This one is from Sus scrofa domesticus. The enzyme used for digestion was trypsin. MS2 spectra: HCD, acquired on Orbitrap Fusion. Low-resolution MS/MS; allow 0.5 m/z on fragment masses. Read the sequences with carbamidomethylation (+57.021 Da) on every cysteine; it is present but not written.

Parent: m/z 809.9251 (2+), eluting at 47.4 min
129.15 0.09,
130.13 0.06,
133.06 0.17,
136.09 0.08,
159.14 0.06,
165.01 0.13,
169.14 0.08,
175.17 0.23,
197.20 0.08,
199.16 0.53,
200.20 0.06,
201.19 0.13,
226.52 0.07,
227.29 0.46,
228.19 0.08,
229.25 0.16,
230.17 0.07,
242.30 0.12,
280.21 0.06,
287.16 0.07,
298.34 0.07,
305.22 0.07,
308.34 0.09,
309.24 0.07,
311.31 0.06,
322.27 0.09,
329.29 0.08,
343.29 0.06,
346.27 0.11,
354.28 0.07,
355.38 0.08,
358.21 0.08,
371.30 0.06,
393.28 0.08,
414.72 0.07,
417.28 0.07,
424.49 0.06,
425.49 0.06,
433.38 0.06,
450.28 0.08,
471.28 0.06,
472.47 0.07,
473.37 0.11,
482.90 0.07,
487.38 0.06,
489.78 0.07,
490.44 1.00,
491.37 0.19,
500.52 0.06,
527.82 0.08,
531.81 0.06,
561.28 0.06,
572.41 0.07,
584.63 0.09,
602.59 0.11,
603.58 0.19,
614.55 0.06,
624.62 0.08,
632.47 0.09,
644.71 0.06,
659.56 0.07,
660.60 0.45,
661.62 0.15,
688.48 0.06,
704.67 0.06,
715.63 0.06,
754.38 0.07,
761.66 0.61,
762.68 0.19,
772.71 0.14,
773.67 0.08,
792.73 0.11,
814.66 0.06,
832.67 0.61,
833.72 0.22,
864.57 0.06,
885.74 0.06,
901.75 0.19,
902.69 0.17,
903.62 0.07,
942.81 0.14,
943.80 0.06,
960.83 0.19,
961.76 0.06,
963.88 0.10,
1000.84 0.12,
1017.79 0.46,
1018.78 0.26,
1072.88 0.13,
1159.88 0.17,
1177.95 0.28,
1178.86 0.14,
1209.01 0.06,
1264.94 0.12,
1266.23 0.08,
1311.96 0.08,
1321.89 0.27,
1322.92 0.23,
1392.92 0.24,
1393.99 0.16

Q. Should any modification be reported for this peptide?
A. No, none.

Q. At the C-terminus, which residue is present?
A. That is arginine (R).

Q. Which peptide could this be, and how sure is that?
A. LLAGSCGQATGLPAFR
Probability: 99%

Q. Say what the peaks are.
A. y4 = 490.44; y7 = 761.66; y8 = 832.67; y10 = 1017.79; b2 = 227.29; y6 = 660.60; y13 = 1321.89; y10 isotope = 1018.78; y14 = 1392.92; y13 isotope = 1322.92; y8 isotope = 833.72; y5 = 603.58; y7 isotope = 762.68; y4 isotope = 491.37; y9 = 960.83; y14 isotope = 1393.99; y12 = 1264.94; b6 = 602.59; y4-NH3 = 473.37; b6-H2O = 584.63; y2 = 322.27; b4 = 355.38; y3 = 393.28; b3 = 298.34; b7 = 659.56; y8-H2O = 814.66; y9 isotope = 961.76; b5-H2O = 424.49

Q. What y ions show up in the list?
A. y2, y3, y4, y5, y6, y7, y8, y9, y10, y12, y13 and y14.

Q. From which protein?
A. Fc gamma binding protein (FCGBP, A0A8D1ZJ65), residues 446 to 461 (other genes whose proteins hold it: 3).